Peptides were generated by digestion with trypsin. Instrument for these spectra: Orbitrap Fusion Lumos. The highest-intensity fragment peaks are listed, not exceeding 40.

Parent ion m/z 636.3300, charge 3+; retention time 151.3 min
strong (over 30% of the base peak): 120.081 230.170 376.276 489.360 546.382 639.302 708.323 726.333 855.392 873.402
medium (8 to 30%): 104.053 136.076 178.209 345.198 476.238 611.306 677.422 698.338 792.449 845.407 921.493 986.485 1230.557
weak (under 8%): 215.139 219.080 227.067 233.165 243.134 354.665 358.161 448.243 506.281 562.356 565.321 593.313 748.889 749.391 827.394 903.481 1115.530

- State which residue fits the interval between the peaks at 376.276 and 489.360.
  A gap of 113.084 fits leucine or isoleucine (L/I), residue mass 113.084.

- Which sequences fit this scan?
  (tmt)-DMYSFLQ(deam)DMGLK(tmt)
Match probability: 99%

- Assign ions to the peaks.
  y(3): 546.38
b(5): 873.40
b(4): 726.33
y(1): 376.28
b(4)-H2O: 708.32
immonium F: 120.08
y(2): 489.36
tag ion: 230.17
b(3): 639.30
b(5)-H2O: 855.39
y(5): 792.45
b(8): 1230.56
a(5): 845.41
b(2): 476.24
b(6): 986.49
y(4): 677.42
b(1): 345.20
immonium Y: 136.08
a(4): 698.34
y(6): 921.49
immonium M: 104.05
a(3): 611.31
b(7): 1115.53
internal LQ(deam)D: 358.16
internal LQ(deam): 243.13
a(2): 448.24
y(6)-H2O: 903.48
internal LQ(deam)-CO: 215.14

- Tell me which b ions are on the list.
  b1, b2, b3, b4, b5, b6, b7 and b8.